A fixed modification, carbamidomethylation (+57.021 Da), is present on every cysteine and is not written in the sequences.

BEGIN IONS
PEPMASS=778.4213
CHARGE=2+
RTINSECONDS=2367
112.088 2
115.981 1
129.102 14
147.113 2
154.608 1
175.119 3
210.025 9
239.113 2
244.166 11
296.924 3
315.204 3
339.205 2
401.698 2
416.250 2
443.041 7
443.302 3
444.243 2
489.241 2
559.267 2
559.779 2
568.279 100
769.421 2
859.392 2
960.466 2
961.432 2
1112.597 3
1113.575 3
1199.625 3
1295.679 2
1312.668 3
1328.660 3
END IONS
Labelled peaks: 147.113 -> y1, 244.166 -> y2, 315.204 -> y3, 443.302 -> y4, 1112.597 -> y10, 1199.625 -> y11, 1328.660 -> y12, 444.243 -> b4, 1312.668 -> b12, 129.102 -> y1-H2O, 339.205 -> b3-H2O, 416.250 -> a4, 769.421 -> parent-H2O²⁺
Leading candidate: KVESPETNIDKAPK, firm
Mods: none | Formula: C67H114N18O24 | Precursor mass error: +1.7 ppm | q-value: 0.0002 | Source protein: Zinc finger CCCH domain-containing protein 11A (Zc3h11a, Q6NZF1) | Taxon: Mus musculus | Neutral mass: 1554.828 Da | Order taken from the database: K1-V2, P5-D10

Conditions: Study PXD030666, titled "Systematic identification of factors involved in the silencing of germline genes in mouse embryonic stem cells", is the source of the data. Taxon: Mus musculus. Recorded for this sample: material: embryonic stem cells; genotype: Usp7 knockout; treatment: anti-USP7 immunoprecipitation; extract: USP7 immunoprecipitate. Digestion: trypsin. MS/MS acquired on Q Exactive Plus.